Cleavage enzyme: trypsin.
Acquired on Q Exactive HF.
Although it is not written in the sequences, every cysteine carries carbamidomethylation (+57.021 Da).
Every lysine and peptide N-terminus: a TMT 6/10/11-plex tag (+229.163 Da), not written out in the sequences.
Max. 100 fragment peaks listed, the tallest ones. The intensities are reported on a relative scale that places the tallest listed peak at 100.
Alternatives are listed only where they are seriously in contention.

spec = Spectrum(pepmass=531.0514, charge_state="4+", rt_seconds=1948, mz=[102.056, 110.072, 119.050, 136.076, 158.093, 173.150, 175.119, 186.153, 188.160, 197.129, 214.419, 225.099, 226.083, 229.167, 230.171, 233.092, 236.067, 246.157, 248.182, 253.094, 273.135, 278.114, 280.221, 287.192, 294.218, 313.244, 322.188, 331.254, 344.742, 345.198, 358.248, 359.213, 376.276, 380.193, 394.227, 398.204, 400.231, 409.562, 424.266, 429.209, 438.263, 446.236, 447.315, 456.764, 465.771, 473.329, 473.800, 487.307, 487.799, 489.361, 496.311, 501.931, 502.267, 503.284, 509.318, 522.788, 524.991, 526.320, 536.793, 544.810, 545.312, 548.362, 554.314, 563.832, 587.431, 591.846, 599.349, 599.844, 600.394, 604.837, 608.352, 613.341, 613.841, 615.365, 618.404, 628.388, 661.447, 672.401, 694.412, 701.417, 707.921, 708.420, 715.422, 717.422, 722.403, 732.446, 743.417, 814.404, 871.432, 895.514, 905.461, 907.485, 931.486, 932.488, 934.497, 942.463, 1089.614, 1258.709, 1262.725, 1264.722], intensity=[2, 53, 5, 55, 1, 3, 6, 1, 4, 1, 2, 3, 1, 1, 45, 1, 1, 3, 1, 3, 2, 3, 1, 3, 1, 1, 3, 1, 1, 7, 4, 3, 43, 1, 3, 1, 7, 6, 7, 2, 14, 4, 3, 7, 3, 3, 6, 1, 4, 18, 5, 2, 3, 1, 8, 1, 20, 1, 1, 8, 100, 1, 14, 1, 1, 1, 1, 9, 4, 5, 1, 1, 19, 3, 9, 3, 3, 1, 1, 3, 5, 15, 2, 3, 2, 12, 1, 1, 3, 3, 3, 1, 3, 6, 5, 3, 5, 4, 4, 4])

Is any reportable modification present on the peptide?
No.

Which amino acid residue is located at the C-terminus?
Lysine, written K.

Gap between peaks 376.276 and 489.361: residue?
They sit 113.085 apart, and that matches leucine or isoleucine (L/I) (residue mass 113.084).

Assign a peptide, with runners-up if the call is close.
KQCVDHYNEIK 99%

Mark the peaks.
545.312 -> b5 2+, 136.076 -> Imm-Y, 110.072 -> Imm-H, 230.171 -> whole tag, 376.276 -> y1, 613.841 -> b6 2+, 489.361 -> y2, 438.263 -> b3 2+, 732.446 -> y4, 618.404 -> y3, 409.562 -> b6 3+, 604.837 -> b6-H2O 2+, 1089.614 -> b5, 487.799 -> b4 2+, 600.394 -> y3-H2O, 358.248 -> b2 2+, 225.099 -> int(DH-CO), 502.267 -> b8 3+ 13C, 278.114 -> int(YN), 895.514 -> y5, 253.094 -> int(DH), 501.931 -> b8 3+, 102.056 -> Imm-E, 715.422 -> y4-NH3, 587.431 -> b1, 536.793 -> b5-NH3 2+, 294.218 -> b1 2+

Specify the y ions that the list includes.
y1, y2, y3, y4 and y5.

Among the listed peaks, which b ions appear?
b1, b2, b3, b4, b5, b6 and b8.